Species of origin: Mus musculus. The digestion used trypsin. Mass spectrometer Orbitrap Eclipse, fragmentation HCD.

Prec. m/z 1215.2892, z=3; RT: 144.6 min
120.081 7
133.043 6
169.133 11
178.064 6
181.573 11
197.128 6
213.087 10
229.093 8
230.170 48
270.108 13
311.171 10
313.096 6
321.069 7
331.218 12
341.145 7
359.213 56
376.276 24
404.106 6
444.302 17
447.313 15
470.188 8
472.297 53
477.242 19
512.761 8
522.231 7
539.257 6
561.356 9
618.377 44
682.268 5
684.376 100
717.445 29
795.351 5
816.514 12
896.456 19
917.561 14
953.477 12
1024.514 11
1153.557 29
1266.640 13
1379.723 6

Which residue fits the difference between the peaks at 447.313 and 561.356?
A residue mass of 114.043, that of asparagine (N), matches the observed gap of 114.043.

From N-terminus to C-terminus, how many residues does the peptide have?
29 residues long.

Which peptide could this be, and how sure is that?
[TMT6plex]-EIPDPDGAELLC[Carbamidomethyl]C[Carbamidomethyl]TFQPVNNNLTVVGNAK[TMT6plex] [confident]

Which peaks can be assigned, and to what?
mz,ion
684.376,b_4
359.213,b_1
472.297,b_2
230.170,whole tag
618.377,y_4
1153.557,b_9
717.445,y_5
376.276,y_1
896.456,b_6
444.302,a_2
447.313,y_2
917.561,y_7
1266.640,b_10
270.108,int PDG
331.218,a_1
816.514,y_6
953.477,b_7
169.133,int PV-CO
1024.514,b_8
213.087,int PD
311.171,int PVN
561.356,y_3
470.188,int PDGAE
229.093,int NN
341.145,int PDGA
321.069,int C[Carbamidomethyl]C[Carbamidomethyl]
120.081,immonium F
133.043,immonium C(cam)
197.128,int PV
539.257,int PVNNN
1379.723,b_11

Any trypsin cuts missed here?
The peptide contains none.

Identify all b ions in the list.
b1, b2, b4, b6, b7, b8, b9, b10 and b11.